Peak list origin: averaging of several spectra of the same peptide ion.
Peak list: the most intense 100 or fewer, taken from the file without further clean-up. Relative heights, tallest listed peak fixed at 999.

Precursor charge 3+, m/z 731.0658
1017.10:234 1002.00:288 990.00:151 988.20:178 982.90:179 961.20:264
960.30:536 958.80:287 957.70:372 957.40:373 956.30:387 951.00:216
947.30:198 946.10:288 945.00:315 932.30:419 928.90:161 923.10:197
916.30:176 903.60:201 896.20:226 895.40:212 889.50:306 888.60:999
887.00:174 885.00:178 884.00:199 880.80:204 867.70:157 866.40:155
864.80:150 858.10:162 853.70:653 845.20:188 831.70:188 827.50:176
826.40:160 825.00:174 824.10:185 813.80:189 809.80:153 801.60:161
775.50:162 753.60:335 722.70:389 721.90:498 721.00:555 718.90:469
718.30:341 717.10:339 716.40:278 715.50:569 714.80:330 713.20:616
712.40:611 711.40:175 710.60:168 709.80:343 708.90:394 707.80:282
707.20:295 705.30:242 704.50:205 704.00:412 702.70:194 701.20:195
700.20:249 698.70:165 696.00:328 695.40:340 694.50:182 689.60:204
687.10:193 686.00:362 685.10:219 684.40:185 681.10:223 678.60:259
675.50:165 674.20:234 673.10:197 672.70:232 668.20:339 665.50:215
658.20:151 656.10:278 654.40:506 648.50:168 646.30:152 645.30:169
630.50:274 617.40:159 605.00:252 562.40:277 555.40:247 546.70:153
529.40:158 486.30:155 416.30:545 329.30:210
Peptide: ASIDVSLVVVVHGGGASNISPGR
Probability correct: 0.99
Mods: none | Elemental formula: C94H159N29O31 | Intensity explained: 20% | Protein: Isoaspartyl peptidase/L-asparaginase (Asrgl1, Q8VI04) | Protein's organism: Rattus norvegicus | Order taken from the database: A1-S2, I3-V5, S6-L7, V11-G15, A16-N18, P21-R23
Ion assignments: 888.60 [b(19)++]; 853.70 [y(18)++]; 416.30 [y(4)]; 654.40 [y(14)++]; 932.30 [b(20)++]; 704.00 [y(15)++]; 753.60 [y(16)++]; 696.00 [b(15)++]; 605.00 [y(13)++]; 555.40 [y(12)++ or b(6)-H2O]; 1017.10 [y(21)++]; 329.30 [y(3)]; 529.40 [y(5)]; 486.30 [b(5)]

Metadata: This sample is of Rattus norvegicus origin. Ions fragmented via CID. MS2 resolution: low (0.5 m/z tolerance).